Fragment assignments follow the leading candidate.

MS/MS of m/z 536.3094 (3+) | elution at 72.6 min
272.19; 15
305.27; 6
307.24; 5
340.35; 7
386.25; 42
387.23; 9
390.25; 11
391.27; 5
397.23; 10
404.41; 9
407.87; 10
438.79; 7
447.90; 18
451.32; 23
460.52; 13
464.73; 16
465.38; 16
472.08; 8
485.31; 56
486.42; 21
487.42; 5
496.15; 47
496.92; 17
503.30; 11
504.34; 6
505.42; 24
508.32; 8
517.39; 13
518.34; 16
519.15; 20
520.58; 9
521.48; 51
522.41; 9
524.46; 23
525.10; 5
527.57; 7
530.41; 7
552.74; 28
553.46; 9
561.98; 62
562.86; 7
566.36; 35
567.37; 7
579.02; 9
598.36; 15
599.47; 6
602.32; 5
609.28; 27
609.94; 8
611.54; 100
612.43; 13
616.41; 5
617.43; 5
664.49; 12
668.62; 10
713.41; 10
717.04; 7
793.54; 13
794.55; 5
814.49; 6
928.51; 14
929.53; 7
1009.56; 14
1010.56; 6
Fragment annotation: 272.19 y(2)+ +PR; 386.25 y(3)+ +N; 485.31 y(4)+ +V; 598.36 y(5)+ +L; 713.41 y(6)+ +D; 814.49 y(7)+ +T; 407.87 y(7)++; 404.41 b(1)+ +(+304.21)-V; 517.39 b(2)+ +L; 664.49 b(3)+ +F; 793.54 b(4)+ +E; 447.90 b(5)++ +T; 1009.56 b(6)+ +D; 505.42 b(6)++; 561.98 b(7)++ +L; 611.54 b(8)++ +V; 668.62 b(9)++ +N; 717.04 b(10)++ +P; 438.79 b(5)-H2O++; 496.15 b(6)-H2O++; 530.41 prec-H2O+++; 387.23 y(3)+ 13C; 486.42 y(4)+ 13C; 599.47 y(5)+ 13C; 794.55 b(4)+ 13C; 1010.56 b(6)+ 13C
Likeliest peptide: (+304.21)-VLFETDLVNPR (high, 99%)
Molecular formula: C67[13C]7H120N16[15N]2O21; Intensity explained: 53%; Precursor neutral mass: 1605.906 Da; Order taken from the database: none

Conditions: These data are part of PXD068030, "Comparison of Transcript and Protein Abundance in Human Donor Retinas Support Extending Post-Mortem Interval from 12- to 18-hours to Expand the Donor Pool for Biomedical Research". The biological source of the sample is Homo sapiens. Digestion enzyme: trypsin. Instrument used: Orbitrap Eclipse. Fragmentation used: CID. MS2 resolution: low (0.5 m/z tolerance).